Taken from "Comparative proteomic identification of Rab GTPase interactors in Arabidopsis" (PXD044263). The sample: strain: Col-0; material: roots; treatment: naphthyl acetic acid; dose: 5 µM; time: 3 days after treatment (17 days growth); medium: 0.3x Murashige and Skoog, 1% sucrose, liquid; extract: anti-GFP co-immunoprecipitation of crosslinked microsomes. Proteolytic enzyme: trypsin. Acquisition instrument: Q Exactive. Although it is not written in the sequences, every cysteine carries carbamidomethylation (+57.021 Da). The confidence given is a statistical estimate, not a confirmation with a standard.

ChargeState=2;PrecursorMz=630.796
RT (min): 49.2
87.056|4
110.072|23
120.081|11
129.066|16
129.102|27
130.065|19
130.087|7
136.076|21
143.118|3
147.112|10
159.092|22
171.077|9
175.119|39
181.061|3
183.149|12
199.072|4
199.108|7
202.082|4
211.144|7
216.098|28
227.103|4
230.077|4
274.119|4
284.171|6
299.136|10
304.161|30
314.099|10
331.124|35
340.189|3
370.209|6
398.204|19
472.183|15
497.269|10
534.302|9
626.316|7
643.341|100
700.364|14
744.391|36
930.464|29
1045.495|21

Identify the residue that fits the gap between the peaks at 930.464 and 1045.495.
Here the gap is 115.031, a match for aspartate (D) with its residue mass of 115.027.

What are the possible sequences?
{"TNDWTPLEER": 0.99}

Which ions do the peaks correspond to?
y5+ at 643.341 | y1+ at 175.119 | y6+ at 744.391 | b3+ at 331.124 | y2+ at 304.161 | y7+ at 930.464 | b2+ at 216.098 | Imm-W at 159.092 | y8+ at 1045.495 | internal PL-CO at 183.149 | b3-NH3+ at 314.099 | internal PL at 211.144 | y5-NH3+ at 626.316 | internal TP at 199.108 | internal ND-CO at 202.082 | b2-NH3+ at 199.072 | internal ND at 230.077 | Imm-N at 87.056 | internal PLE at 340.189

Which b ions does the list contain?
b2 and b3.

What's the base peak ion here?
The ion observed at m/z 643.341 is y5+. It represents the last 5 residues (PLEER), charge 1+.